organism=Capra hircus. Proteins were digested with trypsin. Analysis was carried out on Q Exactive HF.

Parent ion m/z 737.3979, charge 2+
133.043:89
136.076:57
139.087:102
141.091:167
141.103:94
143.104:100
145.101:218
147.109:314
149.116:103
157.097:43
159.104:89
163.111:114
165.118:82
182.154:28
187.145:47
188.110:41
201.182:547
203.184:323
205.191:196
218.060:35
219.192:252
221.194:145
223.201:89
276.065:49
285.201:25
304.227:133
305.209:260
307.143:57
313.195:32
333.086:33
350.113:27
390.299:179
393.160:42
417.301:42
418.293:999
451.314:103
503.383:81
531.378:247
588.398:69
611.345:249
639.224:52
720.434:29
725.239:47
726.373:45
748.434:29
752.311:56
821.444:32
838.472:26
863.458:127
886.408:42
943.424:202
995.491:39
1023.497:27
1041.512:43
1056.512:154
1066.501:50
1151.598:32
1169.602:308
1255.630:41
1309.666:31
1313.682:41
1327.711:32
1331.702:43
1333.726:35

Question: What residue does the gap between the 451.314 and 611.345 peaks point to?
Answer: gap=160.031; residue=cysteine (C) with carbamidomethylation; residue mass=160.031

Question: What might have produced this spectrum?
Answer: [iTRAQ8plex]-LIGC[Carbamidomethyl]DC[Carbamidomethyl]K[iTRAQ8plex] 99%

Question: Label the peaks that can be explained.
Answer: imm(C(cam)) = 133.043, tag ion = 305.209, GC[Carbamidomethyl]D internal = 333.086, a1 = 390.299, b1 = 418.293, y1 = 451.314, a2 = 503.383, b2 = 531.378, b3 = 588.398, y2 = 611.345, a4 = 720.434, y3 = 726.373, b4 = 748.434, b5 = 863.458, y4 = 886.408, y5 = 943.424, a6 = 995.491, b6 = 1023.497, y6 = 1056.512